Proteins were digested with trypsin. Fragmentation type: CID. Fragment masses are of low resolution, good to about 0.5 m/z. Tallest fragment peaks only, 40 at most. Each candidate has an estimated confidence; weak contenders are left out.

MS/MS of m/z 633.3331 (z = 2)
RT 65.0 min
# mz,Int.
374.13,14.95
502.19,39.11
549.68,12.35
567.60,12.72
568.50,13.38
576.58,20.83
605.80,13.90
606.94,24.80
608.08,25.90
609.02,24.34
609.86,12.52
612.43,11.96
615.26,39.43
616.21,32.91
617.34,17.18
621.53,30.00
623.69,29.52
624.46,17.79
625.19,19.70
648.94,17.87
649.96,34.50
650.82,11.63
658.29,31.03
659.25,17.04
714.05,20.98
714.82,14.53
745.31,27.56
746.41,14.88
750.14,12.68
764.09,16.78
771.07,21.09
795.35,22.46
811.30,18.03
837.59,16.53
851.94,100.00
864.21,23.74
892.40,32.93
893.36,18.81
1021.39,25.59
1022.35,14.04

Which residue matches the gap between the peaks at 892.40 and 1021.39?
Taking the difference yields 128.99, in agreement with glutamate (E), residue mass 129.04.

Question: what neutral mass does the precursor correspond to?
From (m/z − 1.00728) × 2 we get 1264.652 Da.

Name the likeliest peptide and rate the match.
MLEFSGVDVLR
Confidence: 98%
Other contenders: n/a

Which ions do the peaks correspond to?
b3+ 374.13, y4+ 502.19, b5+ 608.08, y6+ 658.29, y6+ iso1 659.25, y7+ 745.31, y7+ iso1 746.41, y8+ 892.40, y8+ iso1 893.36, y9+ 1021.39, y9+ iso1 1022.35

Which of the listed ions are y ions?
y4, y6, y7, y8 and y9.

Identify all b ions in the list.
b3 and b5.